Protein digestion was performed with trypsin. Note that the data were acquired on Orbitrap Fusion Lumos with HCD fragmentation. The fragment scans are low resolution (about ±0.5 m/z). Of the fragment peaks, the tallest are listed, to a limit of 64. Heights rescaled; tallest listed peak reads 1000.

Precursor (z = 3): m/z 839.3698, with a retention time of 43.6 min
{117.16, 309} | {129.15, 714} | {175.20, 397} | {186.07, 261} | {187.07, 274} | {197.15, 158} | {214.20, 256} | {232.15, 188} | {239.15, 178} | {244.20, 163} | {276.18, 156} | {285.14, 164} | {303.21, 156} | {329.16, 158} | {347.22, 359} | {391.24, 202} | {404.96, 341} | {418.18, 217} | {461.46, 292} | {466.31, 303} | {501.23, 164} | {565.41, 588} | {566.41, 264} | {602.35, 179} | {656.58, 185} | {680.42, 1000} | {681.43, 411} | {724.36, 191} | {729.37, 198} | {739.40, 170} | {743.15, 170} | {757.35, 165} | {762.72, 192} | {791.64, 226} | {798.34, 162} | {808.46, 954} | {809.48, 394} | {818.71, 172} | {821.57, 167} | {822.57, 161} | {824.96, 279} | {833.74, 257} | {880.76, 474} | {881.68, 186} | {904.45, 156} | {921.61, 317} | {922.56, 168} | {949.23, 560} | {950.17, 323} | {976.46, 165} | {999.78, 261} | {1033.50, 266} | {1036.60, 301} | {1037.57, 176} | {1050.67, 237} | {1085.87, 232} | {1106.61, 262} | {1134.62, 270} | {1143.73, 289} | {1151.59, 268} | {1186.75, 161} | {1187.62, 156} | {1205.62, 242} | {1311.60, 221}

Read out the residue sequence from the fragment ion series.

The precursor m/z of 839.3698 at charge 3+ translates to a neutral mass of 2515.088 Da.

y series, read from the C-terminus, beginning at water plus a proton (19.018):
y1 175.20: +156.18 = R
y2 303.21: +128.01 = K/Q
y3 466.31: +163.10 = Y
y4 565.41: +99.10 = V
y5 680.42: +115.01 = D
y6 808.46: +128.04 = K/Q
y7 921.61: +113.15 = L/I
y8 1036.60: +114.99 = D
y9 1151.59: +114.99 = D
y10 1311.60: +160.01 = C(+57.02)
The last y ion falls 1204.49 short of MH+, which corresponds to a gap of unknown composition

b-ion series, N-terminus onward, starting at 1.007 (a proton):
b2 232.15: +231.14 = a gap that could be A + C(+57.02)
b3 347.22: +115.07 = D
b4 418.18: +70.96 = A
b ion 757.35: +339.17 = a gap of unknown composition
b ion 904.45: +147.10 = F
b ion 1033.50: +129.05 = E
b ion 1205.62: +172.12 = a gap that could be A + T, or D + G

What the steps support is {231.14}DA{339.17}FE{172.12}C[+57.0215]DDL(K/Q)DVY(K/Q)R; they leave the rest open. L stands for leucine or isoleucine, which have the same mass.

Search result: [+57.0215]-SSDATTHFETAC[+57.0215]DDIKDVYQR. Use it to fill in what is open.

231.14: [+57.0215]-SS, 231.086 by calculation
339.17: TTH, 339.154 by calculation
172.12: TA, 172.085 by calculation
The whole peptide comes to 2515.092 Da, against 2515.088 measured.

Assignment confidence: high
Peaks accounted for: 175.20 = y1 +R, 303.21 = y2 +Q, 466.31 = y3 +Y, 565.41 = y4 +V, 680.42 = y5 +D, 808.46 = y6 +K, 404.96 = y6^2, 921.61 = y7 +I, 461.46 = y7^2, 1036.60 = y8 +D, 1151.59 = y9 +D, 1311.60 = y10 +C[+57.0215], 656.58 = y10^2, 880.76 = y14^2, 949.23 = y15^2 +H, 999.78 = y16^2 +T, 1085.87 = y18^2 +AT, 724.36 = y18^3, 762.72 = y19^3 +D, 1186.75 = y20^2 +S, 232.15 = b2 +[+57.0215]-SS, 347.22 = b3 +D, 418.18 = b4 +A, 757.35 = b7 +TTH, 904.45 = b8 +F, 1033.50 = b9 +E, 1205.62 = b11 +TA, 798.34 = b14^2 +C[+57.0215]DD, 976.46 = b17^2 +IKD, 285.14 = y2-H2O, 214.20 = b2-H2O, 329.16 = b3-H2O, 501.23 = b5-H2O, 602.35 = b6-H2O, 739.40 = b7-H2O, 117.16 = a1, 729.37 = a7, 1134.62 = b10 or y9-NH3, 833.74 = prec-H2O^3, 566.41 = y4+i, 681.43 = y5+i, 809.48 = y6+i, 922.56 = y7+i, 1037.57 = y8+i